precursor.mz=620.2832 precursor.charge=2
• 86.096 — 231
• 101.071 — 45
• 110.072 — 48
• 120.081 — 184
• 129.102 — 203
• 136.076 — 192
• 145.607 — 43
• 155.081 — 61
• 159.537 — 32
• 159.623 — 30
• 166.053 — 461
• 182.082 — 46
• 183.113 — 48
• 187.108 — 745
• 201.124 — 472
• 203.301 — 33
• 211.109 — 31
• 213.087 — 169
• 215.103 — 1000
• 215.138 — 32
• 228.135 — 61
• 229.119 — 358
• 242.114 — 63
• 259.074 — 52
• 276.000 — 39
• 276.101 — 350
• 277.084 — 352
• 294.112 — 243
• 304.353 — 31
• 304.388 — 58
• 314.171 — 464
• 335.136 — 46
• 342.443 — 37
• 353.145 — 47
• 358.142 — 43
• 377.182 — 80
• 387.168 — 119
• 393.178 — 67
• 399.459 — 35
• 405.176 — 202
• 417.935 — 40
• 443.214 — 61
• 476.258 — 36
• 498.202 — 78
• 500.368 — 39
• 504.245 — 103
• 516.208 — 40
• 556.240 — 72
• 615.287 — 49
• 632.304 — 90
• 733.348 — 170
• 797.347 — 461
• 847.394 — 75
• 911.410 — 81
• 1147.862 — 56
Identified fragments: y1 166.053; y2 294.112; y3 393.178; y4 556.240; y7 797.347; b2 215.103; b3 314.171; b4 443.214; y2-18 276.101; y2-17 277.084; y7-64 733.348; a2 187.108; PG internal 155.081; VE-28 internal 201.124; VE-18 internal 211.109; VQ internal 228.135; VE internal 229.119; PGS internal 242.114; PGSY internal 405.176; PGSYV internal 504.245; PGSYVQ internal 632.304; Imm-Q 101.071; Imm-Y 136.076
Matches: {"DVVEPGSYVQM(+15.99)": "99%"}
Modifications: oxidation on M11
Precursor error: +2.4 ppm
Matched intensity: 74%
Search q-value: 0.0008
Species: Homo sapiens
Measured neutral mass: 1238.552 Da

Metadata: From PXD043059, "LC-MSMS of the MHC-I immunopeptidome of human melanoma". The sample was taken from Homo sapiens. Sample details: extract: MHC class I immunoprecipitated peptides. No protease digestion was performed before the peptides were measured. Which instrument? orbitrap.